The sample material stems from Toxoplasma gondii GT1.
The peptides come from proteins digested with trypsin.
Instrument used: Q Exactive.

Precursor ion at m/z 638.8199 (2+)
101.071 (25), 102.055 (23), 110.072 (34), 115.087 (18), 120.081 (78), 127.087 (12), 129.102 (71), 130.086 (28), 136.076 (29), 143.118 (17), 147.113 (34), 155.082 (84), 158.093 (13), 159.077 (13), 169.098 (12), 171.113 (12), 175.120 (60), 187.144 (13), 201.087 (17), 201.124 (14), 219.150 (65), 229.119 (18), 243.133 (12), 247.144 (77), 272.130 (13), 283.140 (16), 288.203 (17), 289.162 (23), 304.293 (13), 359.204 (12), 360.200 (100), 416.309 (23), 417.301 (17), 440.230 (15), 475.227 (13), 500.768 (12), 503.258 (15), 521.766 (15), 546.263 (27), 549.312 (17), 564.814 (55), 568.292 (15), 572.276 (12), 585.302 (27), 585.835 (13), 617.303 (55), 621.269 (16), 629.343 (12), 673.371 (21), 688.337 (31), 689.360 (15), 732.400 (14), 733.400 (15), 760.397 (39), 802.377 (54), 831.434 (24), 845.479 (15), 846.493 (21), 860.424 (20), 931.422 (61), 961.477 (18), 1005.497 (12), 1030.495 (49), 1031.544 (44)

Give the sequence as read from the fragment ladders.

The 2+ precursor ion, m/z 638.8199, has neutral mass 1275.625 Da.

For the y series, read from the C-terminus and start from water plus a proton (19.018):
y1 175.120: +156.102 = R
y2 289.162: +114.042 = N
y3 360.200: +71.038 = A
y4 475.227: +115.027 = D
y5 546.263: +71.036 = A
y6 617.303: +71.040 = A
y7 688.337: +71.034 = A
y8 802.377: +114.040 = N
y9 931.422: +129.045 = E
y10 1030.495: +99.073 = V
From: last y ion; to: whole peptide (MH+); difference: 246.14 = a mass that would fit F + V

Together the steps give [246.14]VENAAADANR, with each open stretch written as its mass.

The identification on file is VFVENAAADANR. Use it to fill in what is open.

246.14 = VF (calculated 246.137)
The peptide's calculated mass is 1275.621 Da.

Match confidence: 0.99
Ion assignments: y_1 at 175.120 | y_2 at 289.162 | y_3 at 360.200 | y_4 at 475.227 | y_5 at 546.263 | y_6 at 617.303 | y_7 at 688.337 | y_8 at 802.377 | y_9 at 931.422 | y_10 at 1030.495 | b_2 at 247.144 | y_1-NH3 at 158.093 | b_5-NH3 at 572.276 | a_2 at 219.150 | internal-VE-CO at 201.124 | internal-VE at 229.119 | immonium E at 102.055 | immonium F at 120.081